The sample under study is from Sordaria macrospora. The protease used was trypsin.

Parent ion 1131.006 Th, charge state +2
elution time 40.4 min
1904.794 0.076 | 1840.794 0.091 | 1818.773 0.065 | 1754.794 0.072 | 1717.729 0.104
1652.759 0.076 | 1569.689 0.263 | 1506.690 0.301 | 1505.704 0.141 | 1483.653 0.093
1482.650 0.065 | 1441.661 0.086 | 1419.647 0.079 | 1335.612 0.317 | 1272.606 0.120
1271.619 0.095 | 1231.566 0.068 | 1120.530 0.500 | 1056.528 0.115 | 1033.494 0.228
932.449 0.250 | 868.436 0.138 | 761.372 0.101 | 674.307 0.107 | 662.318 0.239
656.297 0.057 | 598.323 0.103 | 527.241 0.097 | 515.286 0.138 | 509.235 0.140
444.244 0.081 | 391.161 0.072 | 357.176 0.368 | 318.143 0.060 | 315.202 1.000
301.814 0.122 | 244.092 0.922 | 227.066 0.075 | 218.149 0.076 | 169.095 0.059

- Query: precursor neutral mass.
  First m/z − 1.00728, then × 2: 2259.997 Da.

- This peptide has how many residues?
  Length: 21 residues.

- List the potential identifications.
  DQISTFSM[+15.9949]SQSTGNVM[+15.9949]AEPAK (firm)

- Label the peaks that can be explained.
  218.15 (y2), 227.07 (b2-NH3), 244.09 (b2), 315.20 (y3), 357.18 (b3), 444.24 (y4), 515.29 (y5), 527.24 (b5-H2O), 662.32 (y6), 674.31 (b6-H2O), 932.45 (y9), 1033.49 (y10), 1056.53 (y11-CH4SO), 1120.53 (y11), 1231.57 (y12-NH3), 1271.62 (y13-CH4SO), 1335.61 (y13), 1482.65 (y14), 1483.65 (y14 13C), 1569.69 (y15), 1652.76 (y16-CH4SO)

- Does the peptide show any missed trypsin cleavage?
  The peptide contains none.